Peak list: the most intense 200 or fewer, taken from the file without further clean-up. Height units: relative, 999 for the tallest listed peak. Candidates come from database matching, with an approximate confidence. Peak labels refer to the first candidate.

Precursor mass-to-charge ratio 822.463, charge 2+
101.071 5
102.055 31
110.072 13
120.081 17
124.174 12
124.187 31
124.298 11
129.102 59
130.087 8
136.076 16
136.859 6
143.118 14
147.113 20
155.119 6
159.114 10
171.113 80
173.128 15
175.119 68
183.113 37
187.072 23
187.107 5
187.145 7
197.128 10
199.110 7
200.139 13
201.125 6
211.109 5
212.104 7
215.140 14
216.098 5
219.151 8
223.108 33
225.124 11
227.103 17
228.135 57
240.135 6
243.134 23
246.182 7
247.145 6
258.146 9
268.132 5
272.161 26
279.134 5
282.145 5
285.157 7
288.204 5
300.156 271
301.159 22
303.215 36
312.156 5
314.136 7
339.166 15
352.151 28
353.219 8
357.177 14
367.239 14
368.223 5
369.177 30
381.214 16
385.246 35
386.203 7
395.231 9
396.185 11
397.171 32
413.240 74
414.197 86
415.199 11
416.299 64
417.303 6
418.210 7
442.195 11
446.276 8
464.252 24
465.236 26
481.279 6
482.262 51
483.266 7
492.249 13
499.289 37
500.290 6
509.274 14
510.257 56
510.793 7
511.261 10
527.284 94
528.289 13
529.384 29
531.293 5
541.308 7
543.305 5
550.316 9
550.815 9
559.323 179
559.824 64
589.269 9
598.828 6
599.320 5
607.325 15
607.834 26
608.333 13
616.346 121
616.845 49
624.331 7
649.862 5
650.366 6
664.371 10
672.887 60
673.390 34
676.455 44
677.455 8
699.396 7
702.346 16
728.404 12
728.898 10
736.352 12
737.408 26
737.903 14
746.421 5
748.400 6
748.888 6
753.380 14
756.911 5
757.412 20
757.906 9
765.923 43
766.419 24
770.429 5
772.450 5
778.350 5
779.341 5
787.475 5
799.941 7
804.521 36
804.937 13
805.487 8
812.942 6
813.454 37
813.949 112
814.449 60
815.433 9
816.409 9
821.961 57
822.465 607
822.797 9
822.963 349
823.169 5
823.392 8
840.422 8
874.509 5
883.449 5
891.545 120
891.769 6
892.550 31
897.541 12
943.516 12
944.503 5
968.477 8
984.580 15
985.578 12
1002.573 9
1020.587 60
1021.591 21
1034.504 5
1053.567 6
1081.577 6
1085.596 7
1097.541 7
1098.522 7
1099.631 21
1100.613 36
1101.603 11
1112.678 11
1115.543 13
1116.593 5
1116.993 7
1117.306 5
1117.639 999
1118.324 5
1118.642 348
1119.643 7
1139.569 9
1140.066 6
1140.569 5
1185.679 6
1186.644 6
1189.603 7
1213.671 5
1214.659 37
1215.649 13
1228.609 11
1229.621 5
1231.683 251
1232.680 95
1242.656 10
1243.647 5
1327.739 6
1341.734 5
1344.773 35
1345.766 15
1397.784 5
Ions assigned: 175.119 y1 +R | 303.215 y2 +K | 416.299 y3 +L | 529.384 y4 +I | 676.455 y5 +F | 891.545 y7 +SQ | 446.276 y7²⁺ | 1020.587 y8 +E | 510.793 y8²⁺ | 1117.639 y9 +P | 559.323 y9²⁺ | 1231.683 y10 +N | 616.346 y10²⁺ | 1344.773 y11 +L | 672.887 y11²⁺ | 737.408 y12²⁺ +E | 765.923 y13²⁺ +G | 171.113 b2 +LG | 300.156 b3 +E | 413.240 b4 +L | 527.284 b5 +N | 624.331 b6 +P | 753.380 b7 +E | 968.477 b9 +SQ | 1115.543 b10 +F | 874.509 y7-NH3 | 1002.573 y8-H2O | 1099.631 y9-H2O | 1100.613 y9-NH3 | 550.316 y9-H2O²⁺ | 550.815 y9-NH3²⁺ | 1213.671 y10-H2O | 1214.659 y10-NH3 | 607.834 y10-NH3²⁺ | 1327.739 y11-NH3 | 664.371 y11-NH3²⁺ | 728.404 y12-H2O²⁺ | 756.911 y13-H2O²⁺ | 757.412 y13-NH3²⁺ | 282.145 b3-H2O | 395.231 b4-H2O | 509.274 b5-H2O | 510.257 b5-NH3 | 736.352 b7-NH3 | 1098.522 b10-NH3 | 143.118 a2 | 272.161 a3 | 385.246 a4 | 499.289 a5 | 813.454 p-H2O²⁺ | 813.949 p-NH3²⁺ | 822.465 p²⁺ | 187.072 int(GE) | 199.110 int(PE-CO) | 200.139 int(LN-CO) | 212.104 int(NP) | 215.140 int(EL-CO) | 216.098 int(SQ) | 225.124 int(EL-H2O) | 227.103 int(PE) | 228.135 int(LN) | 243.134 int(EL) | 314.136 int(PES) | 339.166 int(ELN-H2O) | 357.177 int(ELN) | 414.197 int(GELN) | 442.195 int(PESQ) | 702.346 int(PESQFI) | 101.071 Imm-Q | 102.055 Imm-E | 120.081 Imm-F | 301.159 b3+i | 415.199 int(GELN)+i | 417.303 y3+i | 500.290 a5+i | 511.261 b5-NH3+i | 528.289 b5+i | 559.824 y9²⁺+i | 608.333 y10-NH3²⁺+i | 616.845 y10²⁺+i | 673.390 y11²⁺+i | 677.455 y5+i | 737.903 y12²⁺+i | 766.419 y13²⁺+i | 814.449 p-NH3²⁺+i | 822.963 p²⁺+i | 892.550 y7+i | 1021.591 y8+i | 1118.642 y9+i | 1119.643 y9+2i | 1232.680 y10+i | 1345.766 y11+i
Candidate peptides:
#1 LGELNPESQFILKR (99%)
Modified residues: none
Molecular formula: C74H122N20O22
Calculated mass: 1642.9043 Da
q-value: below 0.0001
Protein match: inorganic diphosphatase (ppaC, Q6M0Q0)

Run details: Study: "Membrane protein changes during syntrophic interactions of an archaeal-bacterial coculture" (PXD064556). Species listed for the study: Nitratidesulfovibrio vulgaris str. Hildenborough and Methanococcus maripaludis S2. Sample conditions: treatment: monoculture; material: whole cells; medium: CCMA medium, anaerobic, 37 °C; time: stationary phase. Proteins were proteolysed with trypsin. Run on Orbitrap Exploris 480, fragmented with HCD.